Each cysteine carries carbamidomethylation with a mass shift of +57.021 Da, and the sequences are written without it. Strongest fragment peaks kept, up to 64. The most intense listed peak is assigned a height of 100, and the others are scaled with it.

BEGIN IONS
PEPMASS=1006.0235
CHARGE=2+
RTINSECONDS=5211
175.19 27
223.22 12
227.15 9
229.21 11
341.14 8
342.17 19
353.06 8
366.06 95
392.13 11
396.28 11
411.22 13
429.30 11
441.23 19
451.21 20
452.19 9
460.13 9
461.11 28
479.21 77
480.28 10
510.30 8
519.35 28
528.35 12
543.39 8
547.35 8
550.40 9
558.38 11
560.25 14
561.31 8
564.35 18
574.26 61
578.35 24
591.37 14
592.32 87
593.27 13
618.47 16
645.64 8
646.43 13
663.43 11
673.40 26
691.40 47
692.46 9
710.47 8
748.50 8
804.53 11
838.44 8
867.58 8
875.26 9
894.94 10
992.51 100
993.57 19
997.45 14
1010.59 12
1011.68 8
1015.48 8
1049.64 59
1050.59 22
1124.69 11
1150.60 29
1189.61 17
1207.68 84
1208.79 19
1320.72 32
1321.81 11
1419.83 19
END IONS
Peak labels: y(1) 175.19; y(4) 519.35; y(5) 618.47; y(7) 838.44; y(9) 992.51; y(10) 1049.64; y(11) 1150.60; y(12) 1207.68; y(13) 1320.72; y(14) 1419.83; y(14)^2 710.47; b(3) 366.06; b(4) 479.21; b(5) 592.32; b(6) 691.40; b(7) 804.53; b(10)^2 510.30; y(3)-NH3 342.17; y(12)-H2O 1189.61; b(5)-H2O 574.26; b(6)-H2O 673.40; a(2) 223.22; a(4) 451.21; a(5) 564.35; a(6) 663.43; b(4) isotope 480.28; b(5) isotope 593.27; b(6) isotope 692.46; y(9) isotope 993.57; y(10) isotope 1050.59; y(12) isotope 1208.79; y(13) isotope 1321.81
Top candidate: SYDLIVIGTGPGGYVCAIR (99%)
Formula: C90H143N23O27S; Error: +4.0 ppm; Explained intensity: 74%; Bonds covered: 12 of 18; Order not fixed by the main ion series: S1-D3, P11-G12, G13-Y14, C16-I18

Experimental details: The specimen is from Methylorubrum extorquens PA1. Protease used: trypsin. Instrument and fragmentation method: Orbitrap Fusion, HCD. Fragment masses are of low resolution, good to about 0.5 m/z.